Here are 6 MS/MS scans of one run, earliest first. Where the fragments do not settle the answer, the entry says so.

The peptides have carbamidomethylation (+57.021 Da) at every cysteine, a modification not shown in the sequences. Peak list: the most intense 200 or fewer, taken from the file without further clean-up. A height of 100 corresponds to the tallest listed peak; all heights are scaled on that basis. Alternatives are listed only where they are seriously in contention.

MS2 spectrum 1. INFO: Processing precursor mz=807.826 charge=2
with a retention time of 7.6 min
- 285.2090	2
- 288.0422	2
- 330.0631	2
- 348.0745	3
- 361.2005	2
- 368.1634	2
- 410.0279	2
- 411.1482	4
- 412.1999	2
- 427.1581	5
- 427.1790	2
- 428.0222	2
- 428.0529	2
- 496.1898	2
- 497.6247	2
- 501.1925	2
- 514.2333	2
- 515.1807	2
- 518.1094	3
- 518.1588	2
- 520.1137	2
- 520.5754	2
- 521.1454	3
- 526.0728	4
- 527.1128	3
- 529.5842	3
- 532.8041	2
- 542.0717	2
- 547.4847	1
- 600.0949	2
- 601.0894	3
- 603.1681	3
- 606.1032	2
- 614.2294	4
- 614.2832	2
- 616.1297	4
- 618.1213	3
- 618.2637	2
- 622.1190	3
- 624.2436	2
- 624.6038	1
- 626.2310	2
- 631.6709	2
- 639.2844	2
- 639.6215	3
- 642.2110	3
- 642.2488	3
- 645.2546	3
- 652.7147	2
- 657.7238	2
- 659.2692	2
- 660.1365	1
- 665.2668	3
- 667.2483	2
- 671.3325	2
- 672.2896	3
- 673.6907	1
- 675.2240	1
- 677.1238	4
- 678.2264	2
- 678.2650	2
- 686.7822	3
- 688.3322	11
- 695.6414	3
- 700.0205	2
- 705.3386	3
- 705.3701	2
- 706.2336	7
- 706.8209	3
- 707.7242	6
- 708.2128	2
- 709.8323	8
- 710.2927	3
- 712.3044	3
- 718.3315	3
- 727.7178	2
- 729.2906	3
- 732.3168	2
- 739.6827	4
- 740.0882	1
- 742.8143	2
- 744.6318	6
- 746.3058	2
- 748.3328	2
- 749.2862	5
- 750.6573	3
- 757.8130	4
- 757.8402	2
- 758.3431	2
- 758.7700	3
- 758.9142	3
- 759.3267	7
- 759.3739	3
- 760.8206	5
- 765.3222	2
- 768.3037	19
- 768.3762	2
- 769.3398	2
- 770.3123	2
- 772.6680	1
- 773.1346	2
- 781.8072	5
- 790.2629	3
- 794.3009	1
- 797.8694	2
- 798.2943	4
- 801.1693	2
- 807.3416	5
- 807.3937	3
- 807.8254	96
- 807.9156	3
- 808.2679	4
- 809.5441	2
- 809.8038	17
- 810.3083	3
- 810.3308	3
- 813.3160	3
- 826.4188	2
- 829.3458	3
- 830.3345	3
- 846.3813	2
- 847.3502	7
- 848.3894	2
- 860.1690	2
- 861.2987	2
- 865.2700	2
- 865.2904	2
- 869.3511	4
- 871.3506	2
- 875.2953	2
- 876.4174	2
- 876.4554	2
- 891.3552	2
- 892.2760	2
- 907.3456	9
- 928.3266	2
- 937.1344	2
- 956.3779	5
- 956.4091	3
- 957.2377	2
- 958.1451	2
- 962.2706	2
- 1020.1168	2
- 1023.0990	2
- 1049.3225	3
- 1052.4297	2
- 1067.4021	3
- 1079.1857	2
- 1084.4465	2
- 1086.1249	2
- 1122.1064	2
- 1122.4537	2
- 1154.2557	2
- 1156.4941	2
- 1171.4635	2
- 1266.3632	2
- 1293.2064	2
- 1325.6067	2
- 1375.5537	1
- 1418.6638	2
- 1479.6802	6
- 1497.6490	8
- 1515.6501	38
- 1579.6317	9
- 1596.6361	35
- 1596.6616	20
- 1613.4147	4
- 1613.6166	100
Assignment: QNSNSQSTPGSS[Phospho]GQR
Match confidence: 0.50
Alternatives: QNSNSQSTPGS[Phospho]SGQR (0.40)
The site of the modification is ambiguous.
Fragment assignments for the first candidate: 427.1581 b4-NH3; 614.2294 y5; 642.2488 b6-NH3; 659.2692 b6; 678.2650 y13-NH3++; 686.7822 y13++; 729.2906 b7-NH3; 746.3058 b7; 768.3037 y7; 807.8254 prec++; 829.3458 b8-H2O; 830.3345 b8-NH3; 847.3502 b8; 869.3511 y8; 956.3779 y9; 1067.4021 y10-NH3; 1084.4465 y10; 1171.4635 y11

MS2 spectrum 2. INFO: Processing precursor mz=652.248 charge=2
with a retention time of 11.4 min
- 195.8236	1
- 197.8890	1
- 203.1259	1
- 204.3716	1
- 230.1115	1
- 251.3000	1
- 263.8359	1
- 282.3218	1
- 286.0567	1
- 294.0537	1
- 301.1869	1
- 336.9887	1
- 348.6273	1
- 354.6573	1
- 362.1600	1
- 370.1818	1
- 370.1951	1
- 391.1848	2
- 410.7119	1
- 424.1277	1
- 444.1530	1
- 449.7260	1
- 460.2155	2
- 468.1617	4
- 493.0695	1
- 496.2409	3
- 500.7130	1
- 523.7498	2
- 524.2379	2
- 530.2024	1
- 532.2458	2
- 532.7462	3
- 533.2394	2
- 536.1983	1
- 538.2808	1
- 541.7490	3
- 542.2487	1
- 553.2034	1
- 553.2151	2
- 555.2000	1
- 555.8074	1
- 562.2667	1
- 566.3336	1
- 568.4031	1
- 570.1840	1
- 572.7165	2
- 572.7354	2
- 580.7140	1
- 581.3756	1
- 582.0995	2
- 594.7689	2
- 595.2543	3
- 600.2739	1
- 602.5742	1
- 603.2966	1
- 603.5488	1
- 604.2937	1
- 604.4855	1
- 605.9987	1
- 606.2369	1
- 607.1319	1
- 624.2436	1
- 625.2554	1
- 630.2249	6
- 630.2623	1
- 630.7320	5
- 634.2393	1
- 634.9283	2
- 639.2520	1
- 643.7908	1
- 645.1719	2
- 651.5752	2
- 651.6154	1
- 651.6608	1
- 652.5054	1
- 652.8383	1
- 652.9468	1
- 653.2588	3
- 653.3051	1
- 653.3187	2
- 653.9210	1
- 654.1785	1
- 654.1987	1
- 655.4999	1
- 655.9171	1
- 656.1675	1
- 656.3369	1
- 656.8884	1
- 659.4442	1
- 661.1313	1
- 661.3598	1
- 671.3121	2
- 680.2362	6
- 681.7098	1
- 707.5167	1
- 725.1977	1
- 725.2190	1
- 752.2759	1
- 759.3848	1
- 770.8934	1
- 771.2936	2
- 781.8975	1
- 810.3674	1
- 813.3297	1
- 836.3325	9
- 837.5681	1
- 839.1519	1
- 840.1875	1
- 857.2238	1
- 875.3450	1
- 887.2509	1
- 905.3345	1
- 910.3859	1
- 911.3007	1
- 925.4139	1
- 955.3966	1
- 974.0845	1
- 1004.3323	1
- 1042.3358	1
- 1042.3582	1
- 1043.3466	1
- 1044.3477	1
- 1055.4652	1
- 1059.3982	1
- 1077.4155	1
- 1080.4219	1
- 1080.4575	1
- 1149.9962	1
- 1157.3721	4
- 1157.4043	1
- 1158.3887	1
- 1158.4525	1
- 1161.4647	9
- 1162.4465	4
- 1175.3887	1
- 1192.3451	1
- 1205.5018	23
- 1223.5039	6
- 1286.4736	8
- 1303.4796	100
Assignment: GSRS[Phospho]PDACMDK
Match confidence: 0.75
Alternatives: GS[Phospho]RSPDACMDK (0.15)
The site of the modification is ambiguous.
Fragment assignments for the first candidate: 370.1818 b4-H3PO4; 468.1617 b4; 530.2024 b10-H3PO4++; 553.2151 y4; 570.1840 b10-H2O++; 606.2369 y5-H2O; 624.2436 y5; 680.2362 b6; 813.3297 b8-H3PO4; 836.3325 y7; 905.3345 y8-H3PO4; 911.3007 b8; 1042.3358 b9; 1043.3466 b9 isotope; 1059.3982 b10-H3PO4; 1157.3721 b10; 1303.4796 prec

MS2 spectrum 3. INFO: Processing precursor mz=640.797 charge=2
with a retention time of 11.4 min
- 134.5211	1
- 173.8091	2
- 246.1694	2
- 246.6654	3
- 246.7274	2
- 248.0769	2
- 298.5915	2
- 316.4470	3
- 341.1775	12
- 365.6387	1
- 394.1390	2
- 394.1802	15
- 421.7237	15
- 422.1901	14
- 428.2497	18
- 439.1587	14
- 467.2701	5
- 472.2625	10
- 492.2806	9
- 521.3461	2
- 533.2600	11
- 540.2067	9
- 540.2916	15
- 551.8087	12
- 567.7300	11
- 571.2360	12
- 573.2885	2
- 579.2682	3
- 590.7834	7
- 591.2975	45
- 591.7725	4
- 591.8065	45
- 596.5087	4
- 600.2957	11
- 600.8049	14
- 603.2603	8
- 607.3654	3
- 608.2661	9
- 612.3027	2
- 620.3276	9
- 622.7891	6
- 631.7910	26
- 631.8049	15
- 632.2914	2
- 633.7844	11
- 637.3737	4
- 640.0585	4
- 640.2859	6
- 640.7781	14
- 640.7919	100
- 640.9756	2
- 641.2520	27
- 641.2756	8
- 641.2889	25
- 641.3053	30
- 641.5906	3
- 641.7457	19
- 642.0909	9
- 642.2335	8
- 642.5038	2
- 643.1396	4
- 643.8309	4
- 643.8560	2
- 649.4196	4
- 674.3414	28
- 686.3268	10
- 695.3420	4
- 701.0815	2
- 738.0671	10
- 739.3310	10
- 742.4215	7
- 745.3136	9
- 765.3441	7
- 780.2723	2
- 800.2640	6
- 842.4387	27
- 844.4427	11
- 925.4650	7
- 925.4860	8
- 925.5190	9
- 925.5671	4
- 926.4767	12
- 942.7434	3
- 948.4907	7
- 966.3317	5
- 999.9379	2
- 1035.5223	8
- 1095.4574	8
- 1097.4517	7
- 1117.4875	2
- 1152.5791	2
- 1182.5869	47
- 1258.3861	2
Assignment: EKT[Phospho]PATTPEAR
Match confidence: 0.90
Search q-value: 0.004; Order not fixed by the main ion series: E1-T3, P4-A5, T7-R11
Fragment assignments: 341.1775 b3-H3PO4; 421.7237 y8++; 439.1587 b3; 573.2885 y5; 591.8065 prec-H3PO4++; 631.7910 prec-H2O++; 632.2914 prec-H2O++ isotope; 674.3414 y6; 842.4387 y8; 925.4650 y9-H3PO4

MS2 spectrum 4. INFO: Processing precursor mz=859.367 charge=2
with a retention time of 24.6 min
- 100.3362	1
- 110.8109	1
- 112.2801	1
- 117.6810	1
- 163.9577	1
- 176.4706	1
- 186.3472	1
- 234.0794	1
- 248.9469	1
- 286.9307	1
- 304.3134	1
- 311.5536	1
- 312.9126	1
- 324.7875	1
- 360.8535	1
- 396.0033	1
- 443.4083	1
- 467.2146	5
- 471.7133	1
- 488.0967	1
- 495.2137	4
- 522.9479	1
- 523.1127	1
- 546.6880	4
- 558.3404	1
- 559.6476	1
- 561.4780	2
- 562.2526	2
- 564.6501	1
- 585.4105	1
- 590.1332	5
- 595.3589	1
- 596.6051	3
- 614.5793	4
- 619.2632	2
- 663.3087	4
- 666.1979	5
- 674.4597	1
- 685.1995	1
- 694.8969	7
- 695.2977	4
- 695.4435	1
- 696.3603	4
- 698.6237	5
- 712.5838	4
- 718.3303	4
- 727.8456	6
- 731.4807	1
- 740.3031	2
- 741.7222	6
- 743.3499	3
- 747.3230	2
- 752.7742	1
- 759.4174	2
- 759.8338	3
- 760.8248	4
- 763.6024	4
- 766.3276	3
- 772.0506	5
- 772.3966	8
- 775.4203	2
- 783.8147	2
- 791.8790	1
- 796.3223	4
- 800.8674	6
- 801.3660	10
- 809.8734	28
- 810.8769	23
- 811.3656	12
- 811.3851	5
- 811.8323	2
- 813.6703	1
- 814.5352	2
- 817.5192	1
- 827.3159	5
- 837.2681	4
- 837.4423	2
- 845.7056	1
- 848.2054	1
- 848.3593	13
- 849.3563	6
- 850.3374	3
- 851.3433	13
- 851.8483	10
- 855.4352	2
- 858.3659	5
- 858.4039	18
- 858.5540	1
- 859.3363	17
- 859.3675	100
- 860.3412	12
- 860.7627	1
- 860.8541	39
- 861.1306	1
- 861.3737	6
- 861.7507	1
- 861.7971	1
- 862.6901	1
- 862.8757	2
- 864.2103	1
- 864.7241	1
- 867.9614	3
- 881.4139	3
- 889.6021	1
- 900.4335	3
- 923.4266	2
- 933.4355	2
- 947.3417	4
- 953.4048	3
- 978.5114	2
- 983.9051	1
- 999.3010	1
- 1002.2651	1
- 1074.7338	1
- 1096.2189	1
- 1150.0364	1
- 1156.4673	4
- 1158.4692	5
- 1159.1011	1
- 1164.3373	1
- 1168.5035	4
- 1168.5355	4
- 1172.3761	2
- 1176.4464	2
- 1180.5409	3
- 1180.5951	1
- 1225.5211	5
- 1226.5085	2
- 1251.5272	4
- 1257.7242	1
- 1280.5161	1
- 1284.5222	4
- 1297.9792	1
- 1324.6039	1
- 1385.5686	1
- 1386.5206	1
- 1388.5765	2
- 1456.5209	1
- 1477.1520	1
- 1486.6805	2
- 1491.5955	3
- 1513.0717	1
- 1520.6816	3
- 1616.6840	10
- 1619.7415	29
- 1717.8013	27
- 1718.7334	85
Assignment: TPMYGSQT[Phospho]PLQDGSR
Match confidence: 0.90
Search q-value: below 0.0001; Order not fixed by the main ion series: P2-M3, S6-Q7, P9-L10, D12-R15
Fragment assignments: 562.2526 y5; 619.2632 b6-H2O; 747.3230 b7-H2O; 772.3966 y7; 848.3593 b8-H3PO4; 849.3563 b8-H3PO4 isotope; 855.4352 y8-H3PO4; 859.3675 prec++; 953.4048 y8; 1156.4673 b10; 1168.5035 y10; 1225.5211 y11; 1284.5222 b11; 1388.5765 y12; 1616.6840 y14

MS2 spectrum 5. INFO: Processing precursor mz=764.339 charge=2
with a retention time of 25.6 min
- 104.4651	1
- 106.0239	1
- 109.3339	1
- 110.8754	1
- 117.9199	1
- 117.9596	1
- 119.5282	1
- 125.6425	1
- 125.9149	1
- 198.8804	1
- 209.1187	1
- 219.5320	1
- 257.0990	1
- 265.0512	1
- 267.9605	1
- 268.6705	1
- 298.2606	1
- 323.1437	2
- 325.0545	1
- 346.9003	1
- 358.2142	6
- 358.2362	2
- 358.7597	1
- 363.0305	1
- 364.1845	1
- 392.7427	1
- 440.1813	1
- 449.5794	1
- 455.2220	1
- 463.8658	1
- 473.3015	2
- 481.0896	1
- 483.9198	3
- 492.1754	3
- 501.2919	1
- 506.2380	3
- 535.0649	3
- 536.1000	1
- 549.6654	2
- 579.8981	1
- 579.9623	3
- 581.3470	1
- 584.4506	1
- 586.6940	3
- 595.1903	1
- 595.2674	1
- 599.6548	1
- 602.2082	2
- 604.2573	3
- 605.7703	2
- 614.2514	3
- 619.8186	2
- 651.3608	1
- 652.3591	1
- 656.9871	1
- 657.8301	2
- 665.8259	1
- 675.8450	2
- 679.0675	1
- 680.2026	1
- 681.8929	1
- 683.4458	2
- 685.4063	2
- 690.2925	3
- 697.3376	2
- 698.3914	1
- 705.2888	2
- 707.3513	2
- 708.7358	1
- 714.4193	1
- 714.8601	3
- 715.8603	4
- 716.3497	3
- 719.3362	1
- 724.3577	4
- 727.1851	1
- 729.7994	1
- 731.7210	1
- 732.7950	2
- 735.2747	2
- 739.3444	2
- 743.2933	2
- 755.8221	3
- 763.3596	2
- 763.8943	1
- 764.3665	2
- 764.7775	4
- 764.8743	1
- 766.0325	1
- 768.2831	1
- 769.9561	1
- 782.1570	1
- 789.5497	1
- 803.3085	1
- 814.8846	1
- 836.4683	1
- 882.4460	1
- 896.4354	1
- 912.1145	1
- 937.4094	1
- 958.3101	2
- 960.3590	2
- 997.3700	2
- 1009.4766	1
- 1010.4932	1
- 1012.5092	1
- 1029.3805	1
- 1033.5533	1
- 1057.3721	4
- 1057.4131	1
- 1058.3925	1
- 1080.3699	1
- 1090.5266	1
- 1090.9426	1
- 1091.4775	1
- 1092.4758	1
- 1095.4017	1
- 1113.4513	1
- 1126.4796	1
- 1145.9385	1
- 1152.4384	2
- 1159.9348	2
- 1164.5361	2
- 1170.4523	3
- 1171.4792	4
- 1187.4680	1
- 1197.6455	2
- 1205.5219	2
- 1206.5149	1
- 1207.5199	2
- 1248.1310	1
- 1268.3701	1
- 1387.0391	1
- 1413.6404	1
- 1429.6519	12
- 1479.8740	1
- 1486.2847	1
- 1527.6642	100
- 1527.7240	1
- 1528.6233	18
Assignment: GGAHDY[Phospho]YNVLPNK
Match confidence: 0.60
Alternatives: GGAHDYY[Phospho]NVLPNK (0.30)
The site of the modification is ambiguous.
Fragment assignments for the first candidate: 323.1437 b4; 358.2142 y3; 755.8221 prec-NH3++; 958.3101 b8; 1029.3805 a9; 1057.3721 b9; 1152.4384 b10-H2O; 1170.4523 b10; 1205.5219 y9; 1206.5149 y9 isotope; 1413.6404 y11; 1527.6642 prec

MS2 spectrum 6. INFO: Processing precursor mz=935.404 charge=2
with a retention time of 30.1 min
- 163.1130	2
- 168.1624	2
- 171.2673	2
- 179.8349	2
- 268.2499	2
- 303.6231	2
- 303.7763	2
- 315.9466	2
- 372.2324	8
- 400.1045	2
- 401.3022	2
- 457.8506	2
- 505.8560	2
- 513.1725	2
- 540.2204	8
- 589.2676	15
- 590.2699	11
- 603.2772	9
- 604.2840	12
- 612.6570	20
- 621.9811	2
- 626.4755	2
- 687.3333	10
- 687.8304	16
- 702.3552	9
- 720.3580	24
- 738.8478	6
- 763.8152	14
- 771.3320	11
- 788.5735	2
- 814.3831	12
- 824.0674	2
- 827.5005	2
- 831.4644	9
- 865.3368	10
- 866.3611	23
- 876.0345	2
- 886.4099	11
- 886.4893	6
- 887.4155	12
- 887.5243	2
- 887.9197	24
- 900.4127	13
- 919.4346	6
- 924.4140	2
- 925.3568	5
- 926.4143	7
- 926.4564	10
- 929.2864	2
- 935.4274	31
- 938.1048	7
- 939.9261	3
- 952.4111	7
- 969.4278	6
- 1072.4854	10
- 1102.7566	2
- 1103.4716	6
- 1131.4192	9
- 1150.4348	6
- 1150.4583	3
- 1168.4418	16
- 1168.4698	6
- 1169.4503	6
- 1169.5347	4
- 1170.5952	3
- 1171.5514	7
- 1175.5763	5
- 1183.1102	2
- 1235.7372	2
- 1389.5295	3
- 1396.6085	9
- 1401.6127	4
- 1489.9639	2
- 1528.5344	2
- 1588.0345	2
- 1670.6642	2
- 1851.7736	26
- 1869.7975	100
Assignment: LTEMQVESSYYS[Phospho]PQK
Match confidence: 0.60
Alternatives: LTEMQVESSYY[Phospho]SPQK (0.15); LTEMQVESSY[Phospho]YSPQK (0.10)
The site of the modification is ambiguous.
Fragment assignments for the first candidate: 603.2772 b5; 702.3552 b6; 763.8152 y12++; 865.3368 y6; 886.4099 prec-H3PO4++; 900.4127 b8-H2O; 926.4143 prec-H2O++; 1150.4348 y9-H2O; 1168.4698 y9; 1169.5347 y10-H3PO4; 1869.7975 prec

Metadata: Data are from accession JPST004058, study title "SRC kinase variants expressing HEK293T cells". Sample organism: Homo sapiens. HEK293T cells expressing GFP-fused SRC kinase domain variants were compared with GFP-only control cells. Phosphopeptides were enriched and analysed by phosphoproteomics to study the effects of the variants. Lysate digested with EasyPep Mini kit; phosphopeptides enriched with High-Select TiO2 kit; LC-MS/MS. The sample: strain: HEK293T; material: cell lysate; extract: TiO2 phosphopeptide enrichment. Digestion protease: trypsin.